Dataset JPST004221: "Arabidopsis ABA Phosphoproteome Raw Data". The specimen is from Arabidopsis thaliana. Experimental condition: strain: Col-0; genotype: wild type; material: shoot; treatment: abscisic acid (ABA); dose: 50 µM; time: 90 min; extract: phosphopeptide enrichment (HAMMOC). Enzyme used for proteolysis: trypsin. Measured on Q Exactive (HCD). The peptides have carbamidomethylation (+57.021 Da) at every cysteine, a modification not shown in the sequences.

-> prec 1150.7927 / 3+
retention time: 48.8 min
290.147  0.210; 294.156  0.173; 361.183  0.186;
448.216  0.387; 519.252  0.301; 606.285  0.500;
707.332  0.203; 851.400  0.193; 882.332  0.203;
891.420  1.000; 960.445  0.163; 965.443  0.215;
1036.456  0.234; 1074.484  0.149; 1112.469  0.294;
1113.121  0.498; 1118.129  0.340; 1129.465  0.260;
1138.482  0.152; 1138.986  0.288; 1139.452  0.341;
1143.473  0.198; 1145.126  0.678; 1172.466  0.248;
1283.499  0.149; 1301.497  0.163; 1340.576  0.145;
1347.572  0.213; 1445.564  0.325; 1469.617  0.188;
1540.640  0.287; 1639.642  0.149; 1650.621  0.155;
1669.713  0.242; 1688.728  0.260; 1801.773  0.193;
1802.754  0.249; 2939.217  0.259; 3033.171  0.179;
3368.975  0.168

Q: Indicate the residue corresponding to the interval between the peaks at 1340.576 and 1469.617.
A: Observed difference: 129.041. Matching residue: glutamate (E). Residue mass: 129.043.

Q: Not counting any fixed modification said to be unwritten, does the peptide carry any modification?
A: Yes. Modification entry: oxidation on M18 and phosphorylation on S23.

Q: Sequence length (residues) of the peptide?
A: The peptide is 32 residues long.

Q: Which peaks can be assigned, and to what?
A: y2 +DR at 290.147; y3 +A at 361.183; y4 +S at 448.216; y5 +A at 519.252; y6 +S at 606.285; y7 +T at 707.332; y9 +PS at 891.420; y11 +NS[Phospho] at 1172.466; y12 +E at 1301.497; y14 +GS at 1445.564; y17++ +NGM[Oxidation] at 882.332; b3 +GHV at 294.156; b8 at 851.400; b9 +N at 965.443; b12 +CTN at 1340.576; b13 +E at 1469.617; b14 +A at 1540.640; b16 +FN at 1801.773; y10-H3PO4 at 960.445; y11-H3PO4 at 1074.484; y12-H2O at 1283.499; y14-H3PO4 at 1347.572; b15-H2O at 1669.713; precursor-H3PO4+++ at 1118.129; precursor-CH4SO+++ at 1129.465; precursor-NH3+++ at 1145.126

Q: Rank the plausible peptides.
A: GHVSQNDLNCTNEAFNGM[Oxidation]GSENS[Phospho]PSTSASADR
ID confidence: very high, 99%
Other possibilities: none

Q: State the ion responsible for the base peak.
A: m/z 891.420 = y9; the last 9 residues (PSTSASADR), charge 1+.

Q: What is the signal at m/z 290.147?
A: m/z: 290.147 | Ion: y2 | Description: the last 2 residues (DR), charge 1+

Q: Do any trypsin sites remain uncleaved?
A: No.

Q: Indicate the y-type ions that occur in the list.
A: y2, y3, y4, y5, y6, y7, y9, y11, y12, y14 and y17.